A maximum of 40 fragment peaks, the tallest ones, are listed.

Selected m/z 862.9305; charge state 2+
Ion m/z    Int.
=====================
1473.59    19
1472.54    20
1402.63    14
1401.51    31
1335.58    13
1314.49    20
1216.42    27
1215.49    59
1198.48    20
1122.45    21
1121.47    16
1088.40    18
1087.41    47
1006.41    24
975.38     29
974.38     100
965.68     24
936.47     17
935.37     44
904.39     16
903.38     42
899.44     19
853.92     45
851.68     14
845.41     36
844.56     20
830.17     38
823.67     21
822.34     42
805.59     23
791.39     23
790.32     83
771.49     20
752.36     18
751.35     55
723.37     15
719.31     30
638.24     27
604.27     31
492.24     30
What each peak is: 492.24: b5-H2O, 604.27: y6, 638.24: b6, 719.31: y7, 723.37: a7, 751.35: b7, 752.36: b7+i, 790.32: y8, 791.39: y8+i, 805.59: y16²⁺, 822.34: b8, 853.92: p-H2O²⁺, 903.38: y9, 904.39: y9+i, 935.37: b9, 936.47: b9+i, 974.38: y10, 975.38: y10+i, 1006.41: b10, 1087.41: y11, 1088.40: y11+i, 1121.47: b11, 1198.48: y12-NH3, 1215.49: y12, 1216.42: y12+i, 1314.49: y13, 1335.58: b13, 1401.51: y14, 1402.63: y14+i
First choice: DHASVQIAIADVDASGR (99%)
Mods: none
Formula: C71H117N23O27
Theoretical neutral mass: 1723.8489 Da
Error: -1.4 ppm
Species: Bemisia tabaci
Neutral mass: 1723.846 Da
Residues whose order the peaks leave open: H2-A3, V12-D13, A14-R17

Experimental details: Sample: Bemisia tabaci. Sample conditions: material: whole adult insects; medium: cotton seedlings. The protein sample was treated with trypsin for digestion. Mass spectrometer: LTQ Orbitrap Velos. Low-resolution MS/MS; allow 0.5 m/z on fragment masses.